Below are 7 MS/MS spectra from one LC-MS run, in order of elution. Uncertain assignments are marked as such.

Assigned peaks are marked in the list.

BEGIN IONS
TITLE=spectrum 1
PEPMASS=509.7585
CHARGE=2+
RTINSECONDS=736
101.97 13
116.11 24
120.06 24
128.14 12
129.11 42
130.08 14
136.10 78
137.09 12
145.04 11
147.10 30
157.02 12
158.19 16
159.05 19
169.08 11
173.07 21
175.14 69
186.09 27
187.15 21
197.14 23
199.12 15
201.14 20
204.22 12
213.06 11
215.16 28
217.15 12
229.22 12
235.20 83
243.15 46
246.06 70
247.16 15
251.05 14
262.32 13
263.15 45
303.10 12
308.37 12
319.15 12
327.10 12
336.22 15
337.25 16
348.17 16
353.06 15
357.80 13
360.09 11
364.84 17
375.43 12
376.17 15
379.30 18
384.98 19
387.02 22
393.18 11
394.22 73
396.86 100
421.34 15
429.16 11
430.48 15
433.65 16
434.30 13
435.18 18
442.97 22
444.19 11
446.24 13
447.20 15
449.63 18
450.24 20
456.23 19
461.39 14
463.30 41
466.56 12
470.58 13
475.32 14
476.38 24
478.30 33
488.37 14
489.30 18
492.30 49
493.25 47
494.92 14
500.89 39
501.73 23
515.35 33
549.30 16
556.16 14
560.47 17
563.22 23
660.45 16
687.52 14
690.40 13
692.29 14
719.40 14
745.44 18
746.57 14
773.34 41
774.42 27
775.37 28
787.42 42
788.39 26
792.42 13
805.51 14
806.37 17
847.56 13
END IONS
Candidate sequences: unassigned

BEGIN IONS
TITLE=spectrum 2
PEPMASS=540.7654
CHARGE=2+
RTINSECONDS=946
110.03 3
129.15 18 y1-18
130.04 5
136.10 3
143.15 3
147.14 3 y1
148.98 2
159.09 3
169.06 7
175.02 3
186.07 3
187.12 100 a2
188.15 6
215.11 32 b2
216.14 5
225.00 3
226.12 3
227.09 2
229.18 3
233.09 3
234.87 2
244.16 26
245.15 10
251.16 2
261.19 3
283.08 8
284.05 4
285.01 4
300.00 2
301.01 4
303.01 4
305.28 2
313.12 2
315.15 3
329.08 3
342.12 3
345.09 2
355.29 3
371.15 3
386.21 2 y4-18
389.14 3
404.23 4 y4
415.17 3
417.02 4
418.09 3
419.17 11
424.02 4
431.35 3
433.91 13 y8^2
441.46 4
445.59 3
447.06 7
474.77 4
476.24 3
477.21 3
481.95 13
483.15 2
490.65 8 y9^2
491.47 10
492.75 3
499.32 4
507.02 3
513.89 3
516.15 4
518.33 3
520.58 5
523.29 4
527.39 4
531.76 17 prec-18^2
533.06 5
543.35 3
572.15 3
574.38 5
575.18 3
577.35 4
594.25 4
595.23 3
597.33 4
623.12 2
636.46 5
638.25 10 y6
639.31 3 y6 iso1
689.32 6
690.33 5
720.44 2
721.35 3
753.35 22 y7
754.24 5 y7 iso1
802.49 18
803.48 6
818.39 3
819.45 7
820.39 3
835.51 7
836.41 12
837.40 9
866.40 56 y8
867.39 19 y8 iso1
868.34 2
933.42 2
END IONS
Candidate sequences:
- TILDM(ox)SGAEK [90%]

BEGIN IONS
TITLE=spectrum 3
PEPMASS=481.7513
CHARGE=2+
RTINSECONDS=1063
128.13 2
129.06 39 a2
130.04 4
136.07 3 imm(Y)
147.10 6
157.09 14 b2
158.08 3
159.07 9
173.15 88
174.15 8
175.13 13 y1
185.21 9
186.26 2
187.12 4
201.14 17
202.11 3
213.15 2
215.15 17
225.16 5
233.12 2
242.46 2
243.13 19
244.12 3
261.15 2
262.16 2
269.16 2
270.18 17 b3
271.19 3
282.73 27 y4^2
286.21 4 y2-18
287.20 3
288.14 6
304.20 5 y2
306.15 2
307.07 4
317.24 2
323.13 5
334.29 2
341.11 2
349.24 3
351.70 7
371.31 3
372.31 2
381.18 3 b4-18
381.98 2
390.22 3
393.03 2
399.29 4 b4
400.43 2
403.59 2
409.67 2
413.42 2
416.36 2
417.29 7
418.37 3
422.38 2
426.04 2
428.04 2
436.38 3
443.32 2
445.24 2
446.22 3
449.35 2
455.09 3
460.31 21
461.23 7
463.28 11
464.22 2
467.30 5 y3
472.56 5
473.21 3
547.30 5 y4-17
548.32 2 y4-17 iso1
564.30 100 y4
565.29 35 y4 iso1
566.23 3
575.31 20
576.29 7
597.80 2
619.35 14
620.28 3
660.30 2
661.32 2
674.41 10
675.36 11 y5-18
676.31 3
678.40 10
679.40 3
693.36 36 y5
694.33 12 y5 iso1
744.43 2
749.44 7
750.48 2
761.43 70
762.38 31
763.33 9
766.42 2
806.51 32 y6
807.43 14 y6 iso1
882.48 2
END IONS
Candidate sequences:
- GVIEPYER [95%]

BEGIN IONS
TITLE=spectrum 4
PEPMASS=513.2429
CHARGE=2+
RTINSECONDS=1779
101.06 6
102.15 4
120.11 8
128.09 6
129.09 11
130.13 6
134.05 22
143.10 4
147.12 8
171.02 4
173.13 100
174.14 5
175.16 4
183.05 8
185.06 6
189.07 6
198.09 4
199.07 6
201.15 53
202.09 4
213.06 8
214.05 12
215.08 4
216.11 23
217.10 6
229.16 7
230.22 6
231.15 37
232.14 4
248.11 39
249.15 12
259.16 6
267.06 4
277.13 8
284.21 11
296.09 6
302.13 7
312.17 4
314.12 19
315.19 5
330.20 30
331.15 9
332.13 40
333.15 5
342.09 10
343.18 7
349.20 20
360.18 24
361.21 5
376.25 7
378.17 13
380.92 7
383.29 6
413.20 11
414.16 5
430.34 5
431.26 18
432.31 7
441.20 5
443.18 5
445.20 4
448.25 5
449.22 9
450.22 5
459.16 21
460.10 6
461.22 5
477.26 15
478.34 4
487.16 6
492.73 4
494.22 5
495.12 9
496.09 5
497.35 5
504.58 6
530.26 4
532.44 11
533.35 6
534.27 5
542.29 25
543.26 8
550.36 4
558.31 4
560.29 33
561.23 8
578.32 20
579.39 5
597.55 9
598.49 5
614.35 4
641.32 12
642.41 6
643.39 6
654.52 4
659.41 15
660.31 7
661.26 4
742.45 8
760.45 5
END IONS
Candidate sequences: not identified

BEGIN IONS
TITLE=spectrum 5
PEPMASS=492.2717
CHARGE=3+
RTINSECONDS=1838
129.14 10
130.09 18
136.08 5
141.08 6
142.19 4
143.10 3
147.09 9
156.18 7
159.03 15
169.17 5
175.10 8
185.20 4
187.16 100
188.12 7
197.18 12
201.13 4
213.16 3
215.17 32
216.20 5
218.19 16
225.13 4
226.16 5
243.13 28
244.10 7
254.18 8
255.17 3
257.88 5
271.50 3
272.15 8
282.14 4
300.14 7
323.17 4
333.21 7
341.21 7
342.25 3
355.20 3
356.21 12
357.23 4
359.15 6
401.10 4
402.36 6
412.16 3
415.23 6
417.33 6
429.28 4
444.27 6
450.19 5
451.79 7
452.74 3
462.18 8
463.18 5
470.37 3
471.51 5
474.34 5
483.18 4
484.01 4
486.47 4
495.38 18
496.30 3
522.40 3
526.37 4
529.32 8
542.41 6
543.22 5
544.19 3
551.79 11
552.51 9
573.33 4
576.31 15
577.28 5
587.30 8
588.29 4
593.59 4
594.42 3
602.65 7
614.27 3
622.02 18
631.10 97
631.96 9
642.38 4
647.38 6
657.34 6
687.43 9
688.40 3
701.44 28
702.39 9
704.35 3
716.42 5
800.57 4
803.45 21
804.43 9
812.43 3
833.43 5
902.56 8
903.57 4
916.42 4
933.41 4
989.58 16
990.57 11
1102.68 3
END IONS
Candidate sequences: unassigned

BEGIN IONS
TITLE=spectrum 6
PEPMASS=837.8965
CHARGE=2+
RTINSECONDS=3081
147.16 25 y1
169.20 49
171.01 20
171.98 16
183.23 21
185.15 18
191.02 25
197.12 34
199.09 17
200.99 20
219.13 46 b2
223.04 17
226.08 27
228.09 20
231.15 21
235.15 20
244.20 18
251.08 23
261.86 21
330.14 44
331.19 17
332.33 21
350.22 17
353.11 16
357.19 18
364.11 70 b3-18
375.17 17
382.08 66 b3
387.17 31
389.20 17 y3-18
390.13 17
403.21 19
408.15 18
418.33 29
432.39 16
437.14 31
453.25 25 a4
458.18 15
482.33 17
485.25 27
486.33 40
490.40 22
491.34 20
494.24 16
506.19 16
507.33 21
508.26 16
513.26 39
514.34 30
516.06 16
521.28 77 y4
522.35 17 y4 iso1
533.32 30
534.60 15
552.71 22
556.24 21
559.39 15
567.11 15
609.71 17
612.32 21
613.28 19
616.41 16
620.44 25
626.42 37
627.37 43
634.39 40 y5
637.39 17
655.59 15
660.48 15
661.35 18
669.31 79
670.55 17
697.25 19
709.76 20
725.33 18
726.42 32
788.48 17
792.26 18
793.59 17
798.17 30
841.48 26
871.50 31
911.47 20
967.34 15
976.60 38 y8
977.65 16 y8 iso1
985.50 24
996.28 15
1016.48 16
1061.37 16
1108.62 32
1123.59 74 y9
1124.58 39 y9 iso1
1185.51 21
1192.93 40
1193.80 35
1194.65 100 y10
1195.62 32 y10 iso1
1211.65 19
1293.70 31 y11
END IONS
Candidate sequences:
- MSYVAFDNLINEMK [99%]

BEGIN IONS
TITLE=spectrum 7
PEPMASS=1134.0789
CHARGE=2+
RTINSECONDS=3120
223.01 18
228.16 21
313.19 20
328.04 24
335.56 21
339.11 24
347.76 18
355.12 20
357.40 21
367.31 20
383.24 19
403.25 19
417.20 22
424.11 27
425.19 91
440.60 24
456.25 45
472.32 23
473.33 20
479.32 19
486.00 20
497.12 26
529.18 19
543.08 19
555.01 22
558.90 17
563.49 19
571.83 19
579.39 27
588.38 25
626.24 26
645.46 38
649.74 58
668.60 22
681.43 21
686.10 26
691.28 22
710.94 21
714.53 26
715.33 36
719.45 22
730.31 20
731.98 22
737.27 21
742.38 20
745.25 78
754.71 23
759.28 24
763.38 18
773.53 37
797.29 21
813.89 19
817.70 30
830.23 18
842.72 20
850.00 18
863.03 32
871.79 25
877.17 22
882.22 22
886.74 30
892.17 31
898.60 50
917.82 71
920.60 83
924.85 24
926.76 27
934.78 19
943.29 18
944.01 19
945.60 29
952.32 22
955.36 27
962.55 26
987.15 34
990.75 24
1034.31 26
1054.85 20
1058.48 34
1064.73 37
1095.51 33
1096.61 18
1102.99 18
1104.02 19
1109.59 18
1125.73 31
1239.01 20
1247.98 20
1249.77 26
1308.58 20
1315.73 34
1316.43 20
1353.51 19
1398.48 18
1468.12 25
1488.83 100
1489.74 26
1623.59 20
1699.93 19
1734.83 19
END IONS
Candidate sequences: no confident match

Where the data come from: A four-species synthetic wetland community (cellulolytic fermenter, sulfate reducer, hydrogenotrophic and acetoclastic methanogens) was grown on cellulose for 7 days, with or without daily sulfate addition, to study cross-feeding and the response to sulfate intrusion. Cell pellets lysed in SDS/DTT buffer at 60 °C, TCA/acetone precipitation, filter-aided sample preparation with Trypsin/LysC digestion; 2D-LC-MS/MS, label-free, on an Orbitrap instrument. Experimental condition: organism: Ruminiclostridium cellulolyticum + Desulfovibrio vulgaris + Methanospirillum hungatei + Methanosaeta concilii; strain: H10 + Hildenborough + JF-1 + GP6; material: cells (quad-culture cell pellet); medium: modified VM medium with 10 g/L cellulose. Digestion was done with trypsin. Run on LTQ Orbitrap Elite, fragmented with HCD. Expect fragment mass errors of up to 0.5 m/z.